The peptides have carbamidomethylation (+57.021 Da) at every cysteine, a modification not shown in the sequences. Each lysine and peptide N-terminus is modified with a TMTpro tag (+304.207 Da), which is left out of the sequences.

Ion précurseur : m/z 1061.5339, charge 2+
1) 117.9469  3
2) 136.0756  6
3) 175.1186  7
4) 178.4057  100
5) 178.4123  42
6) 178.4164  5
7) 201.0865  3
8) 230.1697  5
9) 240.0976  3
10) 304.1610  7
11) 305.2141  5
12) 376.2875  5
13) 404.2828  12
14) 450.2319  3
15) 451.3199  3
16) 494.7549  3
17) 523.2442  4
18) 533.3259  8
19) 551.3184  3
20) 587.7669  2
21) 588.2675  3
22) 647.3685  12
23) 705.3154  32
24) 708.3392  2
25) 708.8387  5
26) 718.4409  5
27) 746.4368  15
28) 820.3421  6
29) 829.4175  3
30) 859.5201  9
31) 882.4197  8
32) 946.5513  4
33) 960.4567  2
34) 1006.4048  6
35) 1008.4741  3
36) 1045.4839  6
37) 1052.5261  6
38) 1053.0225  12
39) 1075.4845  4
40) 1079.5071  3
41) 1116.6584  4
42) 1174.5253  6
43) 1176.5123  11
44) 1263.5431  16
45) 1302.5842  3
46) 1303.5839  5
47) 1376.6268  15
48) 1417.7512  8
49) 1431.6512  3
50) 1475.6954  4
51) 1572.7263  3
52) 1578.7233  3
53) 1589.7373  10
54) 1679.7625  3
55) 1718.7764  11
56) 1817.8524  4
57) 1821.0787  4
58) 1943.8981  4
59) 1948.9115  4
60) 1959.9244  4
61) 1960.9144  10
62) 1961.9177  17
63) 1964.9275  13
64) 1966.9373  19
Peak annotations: [(175.1186, "y1"), (304.1610, "y2"), (305.2141, "intact tag"), (376.2875, "a1"), (404.2828, "b1"), (533.3259, "b2"), (647.3685, "b3"), (705.3154, "y6"), (718.4409, "a4"), (746.4368, "b4"), (820.3421, "y7"), (859.5201, "b5"), (946.5513, "b6"), (1006.4048, "y9"), (1052.5261, "parent-H2O 2+"), (1053.0225, "parent-NH3 2+"), (1116.6584, "b8"), (1176.5123, "y11"), (1263.5431, "y12"), (1376.6268, "y13"), (1417.7512, "b11"), (1475.6954, "y14"), (1589.7373, "y15"), (1718.7764, "y16")]
Sequence: VENVLSGLGEDASNEER
How sure: firm
Modified residues: only the fixed ones
Elemental formula: C81[13C]7H145N23[15N]2O35
Error: +1.0 ppm
Matched intensity: 41%
Bonds covered: 11 of 16
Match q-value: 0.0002
Protein: Protein Shroom3 (SHROOM3, Q8TF72)
Neutral mass: 2121.053 Da
Stretches of unproven order: G7-L8, G9-E10, A12-E15

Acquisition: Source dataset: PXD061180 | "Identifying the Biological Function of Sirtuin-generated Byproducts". Material from Homo sapiens was analysed. Sample details: strain: HCT116; material: cell lysate; extract: soluble fraction after 48-58 °C heat gradient; multiplexed treatments: water control, O-acetyl-ADP-ribose, ADP-ribose, nicotinamide, NAD, AMP (1 mM each). The proteins had been digested by trypsin. Tandem mass spectra were obtained on Orbitrap Fusion Lumos by means of HCD fragmentation.